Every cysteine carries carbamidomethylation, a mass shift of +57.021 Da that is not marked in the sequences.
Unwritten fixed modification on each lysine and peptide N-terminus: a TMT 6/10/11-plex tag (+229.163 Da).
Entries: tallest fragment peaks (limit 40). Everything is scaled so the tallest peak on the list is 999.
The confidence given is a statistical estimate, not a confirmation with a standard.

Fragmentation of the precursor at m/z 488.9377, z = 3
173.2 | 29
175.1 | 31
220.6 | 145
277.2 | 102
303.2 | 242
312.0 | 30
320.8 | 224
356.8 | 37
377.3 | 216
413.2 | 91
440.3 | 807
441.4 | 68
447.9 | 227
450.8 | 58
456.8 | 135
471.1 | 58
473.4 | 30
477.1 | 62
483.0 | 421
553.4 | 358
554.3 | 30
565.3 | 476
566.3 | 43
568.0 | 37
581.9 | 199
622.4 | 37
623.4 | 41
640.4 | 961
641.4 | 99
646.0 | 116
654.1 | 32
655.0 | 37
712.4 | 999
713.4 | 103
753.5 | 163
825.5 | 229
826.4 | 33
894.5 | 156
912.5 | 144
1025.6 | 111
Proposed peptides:
1. MGFFLSLHQR 0.99
Calculated mass: 1463.7910 Da; Mass error: +0.2 ppm; Share of listed intensity explained: 96%; Bonds covered: 7 of 9; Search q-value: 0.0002; Source protein: Protein AAR2 homolog (AAR2, Q9Y312); Organism: Homo sapiens; Measured neutral mass: 1463.791 Da; Order not fixed by the main ion series: M1-F3
Matched peaks: 175.1: y1, 220.6: y3++, 277.2: y4++, 303.2: y2, 320.8: y5++, 356.8: b4++, 377.3: y6++, 413.2: b5++, 440.3: y3, 441.4: y3 iso1, 447.9: b6-H2O++, 450.8: y7++, 456.8: b6++, 483.0: p-H2O+++, 553.4: y4, 554.3: y4 iso1, 565.3: b3, 566.3: b3 iso1, 581.9: b8++, 622.4: y5-H2O, 623.4: y5-NH3, 640.4: y5, 641.4: y5 iso1, 646.0: b9++, 712.4: b4, 713.4: b4 iso1, 753.5: y6, 825.5: b5, 826.4: b5 iso1, 894.5: b6-H2O, 912.5: b6, 1025.6: b7

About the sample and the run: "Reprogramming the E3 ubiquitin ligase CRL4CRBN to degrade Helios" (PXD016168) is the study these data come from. This one is from Homo sapiens. Conditions of this sample: run type: fraction series; strain: Jurkat; material: cells; health: T-cell acute lymphoblastic leukemia cell line; time: 4 hours; tmt channels: vehicle (DMSO) x3, ALV1 1 µM, ALV2 1 µM; fraction: 22. Enzymatic digestion was performed using trypsin. Mass spectrometer: Orbitrap Fusion Lumos. Fragmentation method: CID. Fragments were measured at unit resolution, so match them within 0.5 m/z.